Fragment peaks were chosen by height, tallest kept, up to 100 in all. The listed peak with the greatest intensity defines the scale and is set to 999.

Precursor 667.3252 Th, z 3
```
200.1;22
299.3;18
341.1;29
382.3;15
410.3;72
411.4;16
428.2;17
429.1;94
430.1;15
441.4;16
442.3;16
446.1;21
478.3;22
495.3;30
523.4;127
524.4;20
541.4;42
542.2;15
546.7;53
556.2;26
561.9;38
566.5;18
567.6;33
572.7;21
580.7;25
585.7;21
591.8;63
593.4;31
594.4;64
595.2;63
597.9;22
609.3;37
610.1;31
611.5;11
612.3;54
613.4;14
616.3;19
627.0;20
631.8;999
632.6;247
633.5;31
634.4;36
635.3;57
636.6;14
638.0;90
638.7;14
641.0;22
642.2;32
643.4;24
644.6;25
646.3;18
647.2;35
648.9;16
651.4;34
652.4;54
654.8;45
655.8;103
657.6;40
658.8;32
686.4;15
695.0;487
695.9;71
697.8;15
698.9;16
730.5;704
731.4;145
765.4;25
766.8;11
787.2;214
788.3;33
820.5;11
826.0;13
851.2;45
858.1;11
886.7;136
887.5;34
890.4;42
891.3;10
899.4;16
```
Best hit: EVAQIAGGGGGGRPDM[Oxidation]AQAGGK, 0.90
Formula: C80H134N28O30S
Calculated monoisotopic mass: 1998.9541 Da
Bond coverage: 6 of 21
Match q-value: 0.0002
Protein: Alanine--tRNA ligase (alaS, A0AAC9QT51)
Location: 837-858
Taxon: Eubacterium limosum
Annotation:
b4-H2O: 410.3
b4-H2O isotope: 411.4
b5-H2O: 523.4
b5: 541.4
b5 isotope: 542.2
b6-H2O: 594.4
b6: 612.3
b6 isotope: 613.4
y14^2: 638.0
b7-H2O: 651.4
y16^2: 695.0
y17^2: 730.5
b9-H2O: 765.4
y18^2: 787.2
y20^2: 886.7
y9: 890.4
y9 isotope: 891.3

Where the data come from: Sample species: Eubacterium limosum. Experimental condition: strain: ATCC 8486; material: cells; medium: defined medium with 50 mM proline betaine; treatment: growth substrate proline betaine. The proteins were cleaved with trypsin. The mass spectrometer used for acquisition was Orbitrap Fusion. Expect fragment mass errors of up to 0.5 m/z.